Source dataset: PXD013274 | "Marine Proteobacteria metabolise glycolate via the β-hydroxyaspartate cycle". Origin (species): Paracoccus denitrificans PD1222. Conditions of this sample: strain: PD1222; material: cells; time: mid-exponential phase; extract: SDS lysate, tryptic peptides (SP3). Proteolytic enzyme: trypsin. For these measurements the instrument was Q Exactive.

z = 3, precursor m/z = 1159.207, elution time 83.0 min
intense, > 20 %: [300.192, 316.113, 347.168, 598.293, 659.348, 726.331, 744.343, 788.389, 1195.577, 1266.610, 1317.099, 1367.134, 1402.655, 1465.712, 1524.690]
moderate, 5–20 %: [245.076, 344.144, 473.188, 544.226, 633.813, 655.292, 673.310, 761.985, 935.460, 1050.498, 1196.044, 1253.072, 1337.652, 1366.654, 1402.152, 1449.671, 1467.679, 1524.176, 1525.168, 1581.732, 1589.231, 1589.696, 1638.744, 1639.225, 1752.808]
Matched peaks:
245.076	ED internal
300.192	b(3)
316.113	DEA internal
344.144	VED internal
347.168	y(3)
473.188	VEDE internal
598.293	y(10)^2
633.813	y(11)^2
655.292	b(6)-H2O
659.348	y(6)
673.310	b(6)
726.331	b(7)-H2O
744.343	b(7)
788.389	y(7)
935.460	y(8)
1195.577	y(10)
1266.610	y(11)
1317.099	y(23)^2
1337.652	y(12)
1402.152	y(25)^2
1402.655	y(25)^2+i
1465.712	y(13)
1524.176	y(27)^2
1524.690	y(27)^2+i
1752.808	y(16)
Plausible peptides: {"TVVEDEAVENYQAQFTADQAAPYFEPSKDGR": "fairly confident, 90%"}
From protein: Transcription termination/antitermination protein NusA (nusA, A1B585) | Protein positions: 69-99 | Species: Paracoccus denitrificans | Observed mass: 3474.599 Da | Order taken from the database: T1-V3, D5-E6, E9-F15, T16-D18, P22-Y23, P26-K28, D29-R31